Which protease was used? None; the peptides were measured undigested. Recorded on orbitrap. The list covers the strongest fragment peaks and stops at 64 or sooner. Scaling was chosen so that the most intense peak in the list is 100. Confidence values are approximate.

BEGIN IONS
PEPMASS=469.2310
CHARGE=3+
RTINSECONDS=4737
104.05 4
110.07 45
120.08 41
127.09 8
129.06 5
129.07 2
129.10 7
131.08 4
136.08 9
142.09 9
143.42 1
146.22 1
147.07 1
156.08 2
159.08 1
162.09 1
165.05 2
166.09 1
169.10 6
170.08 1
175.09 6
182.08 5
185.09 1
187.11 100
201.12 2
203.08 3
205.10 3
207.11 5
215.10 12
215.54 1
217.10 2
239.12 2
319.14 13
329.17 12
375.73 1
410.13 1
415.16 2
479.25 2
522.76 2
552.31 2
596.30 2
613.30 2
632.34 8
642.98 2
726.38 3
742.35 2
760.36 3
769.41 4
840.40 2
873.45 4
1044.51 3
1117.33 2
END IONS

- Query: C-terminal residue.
  Tyrosine [Y].

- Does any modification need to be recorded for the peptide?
  The answer is no.

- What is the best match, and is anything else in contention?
  * DVFSSTHSLLHY [almost certain, 99%]

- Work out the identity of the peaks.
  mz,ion
110.07,immonium H
120.08,immonium F
136.08,immonium Y
182.08,y1
187.11,a2
201.12,int(SL)
215.10,b2
239.12,int(TH)
319.14,y2
479.25,y8++
522.76,y9++
596.30,y10++
632.34,y5
769.41,y6
1044.51,y9

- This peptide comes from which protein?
  Anaphase-promoting complex subunit 5 (ANAPC5, Q9UJX4), residues 266 to 277.

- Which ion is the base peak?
  The ion a2 gives the peak at m/z 187.11; it corresponds to the first 2 residues (DV), charge 1+, minus CO.